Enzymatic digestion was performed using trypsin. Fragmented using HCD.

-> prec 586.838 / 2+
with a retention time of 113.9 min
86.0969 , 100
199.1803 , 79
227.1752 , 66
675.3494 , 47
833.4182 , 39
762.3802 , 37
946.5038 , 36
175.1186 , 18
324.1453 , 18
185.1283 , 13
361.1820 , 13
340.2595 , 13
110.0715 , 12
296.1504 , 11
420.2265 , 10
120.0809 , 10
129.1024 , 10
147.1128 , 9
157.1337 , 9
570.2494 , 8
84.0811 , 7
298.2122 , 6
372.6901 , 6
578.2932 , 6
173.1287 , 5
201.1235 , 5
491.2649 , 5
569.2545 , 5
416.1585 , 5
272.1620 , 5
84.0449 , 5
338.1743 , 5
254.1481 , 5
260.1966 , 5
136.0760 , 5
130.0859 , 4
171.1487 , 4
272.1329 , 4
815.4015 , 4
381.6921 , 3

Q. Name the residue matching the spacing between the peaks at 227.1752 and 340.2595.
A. Between the peaks lies a gap of 113.0843, matching leucine or isoleucine (L/I), for which the residue mass is 113.0841.

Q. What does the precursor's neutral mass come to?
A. That works out to 1171.661 Da: (m/z − 1.00728) × 2.

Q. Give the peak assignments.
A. y1 +K at 147.1128 | y2 +L at 260.1966 | y3 +C[+57.0215] at 420.2265 | y4 +A at 491.2649 | y5 +S at 578.2932 | y6 +P at 675.3494 | y6 2+ at 338.1743 | y7 +S at 762.3802 | y7 2+ at 381.6921 | y8 +A at 833.4182 | y9 +L at 946.5038 | b2 +LL at 227.1752 | b3 +L at 340.2595 | y1-H2O at 129.1024 | y1-NH3 at 130.0859 | y7-H2O 2+ at 372.6901 | y8-H2O at 815.4015 | a2 at 199.1803 | int(LA-CO) at 157.1337 | int(LA) at 185.1283 | int(LAS-H2O) at 254.1481 | int(LAS) at 272.1620 | int(LLA) at 298.2122 | int(PSAC[+57.0215]) at 416.1585 | K-NH3 immonium at 84.0811 | L/I immonium at 86.0969

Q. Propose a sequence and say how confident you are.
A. LLLASPSAC[+57.0215]LK
Posterior probability: 99%

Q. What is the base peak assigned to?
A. m/z 86.0969 is assigned as L/I immonium, that is, the immonium ion of leucine or isoleucine.

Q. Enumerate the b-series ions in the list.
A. b2 and b3.